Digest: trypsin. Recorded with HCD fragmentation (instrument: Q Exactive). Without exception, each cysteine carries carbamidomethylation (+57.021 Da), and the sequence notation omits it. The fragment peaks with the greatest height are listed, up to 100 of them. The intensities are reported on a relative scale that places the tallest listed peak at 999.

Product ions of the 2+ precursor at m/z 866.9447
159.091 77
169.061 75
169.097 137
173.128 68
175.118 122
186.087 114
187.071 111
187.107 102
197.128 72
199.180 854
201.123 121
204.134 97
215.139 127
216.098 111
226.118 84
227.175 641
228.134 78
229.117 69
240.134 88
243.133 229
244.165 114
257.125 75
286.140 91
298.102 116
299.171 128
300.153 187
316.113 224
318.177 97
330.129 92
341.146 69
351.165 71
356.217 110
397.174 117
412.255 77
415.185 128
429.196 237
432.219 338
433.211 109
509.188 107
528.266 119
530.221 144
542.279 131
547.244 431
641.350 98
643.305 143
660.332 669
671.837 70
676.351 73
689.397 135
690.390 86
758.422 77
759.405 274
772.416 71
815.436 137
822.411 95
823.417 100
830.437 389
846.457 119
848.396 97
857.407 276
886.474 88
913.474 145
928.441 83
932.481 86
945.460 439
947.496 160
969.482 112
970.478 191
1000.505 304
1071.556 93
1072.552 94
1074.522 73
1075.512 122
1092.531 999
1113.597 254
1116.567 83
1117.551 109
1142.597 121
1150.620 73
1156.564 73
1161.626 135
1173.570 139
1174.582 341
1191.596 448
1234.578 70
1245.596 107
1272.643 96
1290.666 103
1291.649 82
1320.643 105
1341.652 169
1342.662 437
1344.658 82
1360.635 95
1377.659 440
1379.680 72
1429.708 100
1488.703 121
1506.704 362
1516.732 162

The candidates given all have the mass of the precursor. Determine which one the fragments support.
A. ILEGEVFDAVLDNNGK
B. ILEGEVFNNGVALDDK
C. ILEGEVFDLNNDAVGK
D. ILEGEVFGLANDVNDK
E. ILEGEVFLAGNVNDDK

A, which is ILEGEVFDAVLDNNGK. Matched fragment ions of the b and y series: 17 for A, 10 for B, 12 for C, 10 for D and 10 for E.

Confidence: firm, 99%
Fragment ions: 1092.531: y10, 199.180: a2, 660.332: y6, 227.175: b2, 1191.596: y11, 1377.659: y13, 945.460: y9, 547.244: y5, 830.437: y8, 1506.704: y14, 1174.582: y11-17, 432.219: y4, 759.405: y7, 429.196: internal LEGE, 243.133: internal LE, 316.113: internal EGE, 300.153: internal LEG, 530.221: y5-17, 643.305: y6-17, 542.279: b5, 215.139: internal LE-28, 1075.512: y10-17, 1488.703: y14-18, 201.123: internal EV-28, 298.102: internal EGE-18, 187.071: internal EG, 356.217: b3, 433.211: internal GEVF, 1320.643: y12, 187.107: y2-17, 641.350: b6, 318.177: y3, 204.134: y2, 1360.635: y13-17, 286.140: internal GEV, 928.441: y9-17, 169.061: internal EG-18, 1074.522: y10-18, 229.117: internal EV